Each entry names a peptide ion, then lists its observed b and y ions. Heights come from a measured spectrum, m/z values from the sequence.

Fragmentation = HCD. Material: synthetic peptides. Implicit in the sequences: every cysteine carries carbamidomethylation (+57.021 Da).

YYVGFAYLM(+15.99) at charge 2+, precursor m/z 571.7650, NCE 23
166.053 : 100 y1+
279.137 : 59 y2+
327.134 : 42 b2+
426.202 : 8 b3+
442.201 : 31 y3+
483.224 : 3 b4+
513.238 : 28 y4+
630.292 : 13 b5+
660.306 : 6 y5+
701.329 : 24 b6+
717.328 : 24 y6+
816.396 : 30 y7+
864.393 : 23 b7+
977.477 : 16 b8+

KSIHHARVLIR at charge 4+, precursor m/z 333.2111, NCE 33
175.119 : 31 y1+
288.203 : 10 y2+
288.856 : 27 y7+++
328.732 : 5 y5++
334.542 : 46 y8+++
364.250 : 55 y6++
372.237 : 3 y9+++
401.247 : 4 y10+++
432.780 : 100 y7++
466.277 : 2 b4+
500.355 : 11 y4+
501.309 : 78 y8++
557.851 : 2 y9++
578.359 : 1 b10++
727.494 : 1 y6+

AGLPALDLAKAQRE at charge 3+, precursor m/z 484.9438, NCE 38
129.066 : 12 b2+
148.060 : 2 y1+
242.150 : 11 b3+
304.162 : 9 y2+
316.180 : 16 y5++
339.203 : 1 b4+
351.698 : 13 y6++
408.240 : 31 y7++
410.240 : 1 b5+
432.220 : 21 y3+
465.754 : 31 y8++
503.257 : 100 y4+
511.306 : 3 b11++
522.296 : 52 y9++
557.814 : 70 y10++
606.341 : 72 y11++
631.352 : 78 y5+
662.883 : 1 y12++
691.394 : 1 y13++
702.389 : 98 y6+
815.473 : 61 y7+
930.500 : 68 y8+
1043.584 : 36 y9+
1114.621 : 24 y10+
1211.674 : 2 y11+

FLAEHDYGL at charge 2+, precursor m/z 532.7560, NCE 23
132.102 : 11 y1+
189.123 : 16 y2+
261.160 : 32 b2+
332.197 : 3 b3+
352.187 : 2 y3+
438.698 : 1 b7++
459.222 : 3 y8++
467.214 : 4 y4+
598.298 : 1 b5+
604.273 : 4 y5+
713.325 : 6 b6+
733.315 : 7 y6+
804.352 : 100 y7+
876.389 : 20 b7+
917.436 : 14 y8+
933.410 : 23 b8+

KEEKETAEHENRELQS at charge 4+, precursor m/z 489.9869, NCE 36
106.050 : 79 y1+
234.108 : 6 y2+
258.145 : 6 b2+
322.666 : 7 b5++
387.187 : 12 b3+
404.523 : 5 b10+++
473.230 : 14 b8++
494.571 : 5 b12+++
506.744 : 6 y8++
515.282 : 9 b4+
537.585 : 62 b13+++
541.759 : 15 b9++
567.268 : 6 y14+++
575.280 : 100 b14+++
606.281 : 11 b10++
606.784 : 6 y10++
617.966 : 32 b15+++
657.308 : 17 y11++
746.379 : 9 y6+
805.874 : 11 b13++
862.416 : 17 b14++
875.422 : 6 y7+

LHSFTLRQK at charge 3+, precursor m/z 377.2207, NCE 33
147.113 : 30 y1+
251.150 : 63 b2+
275.171 : 4 y2+
323.206 : 12 y5++
338.182 : 13 b3+
396.740 : 11 y6++
428.245 : 2 b7++
431.272 : 31 y3+
440.256 : 19 y7++
485.251 : 3 b4+
508.785 : 10 y8++
544.357 : 45 y4+
586.298 : 2 b5+
645.404 : 100 y5+
792.473 : 24 y6+
879.505 : 34 y7+

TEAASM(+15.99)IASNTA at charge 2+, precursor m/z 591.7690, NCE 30
191.103 : 100 y2+
231.098 : 27 b2+
302.135 : 44 b3+
305.146 : 11 y3+
373.172 : 30 b4+
460.204 : 12 b5+
607.239 : 23 b6+
720.323 : 47 b7+
791.360 : 25 b8+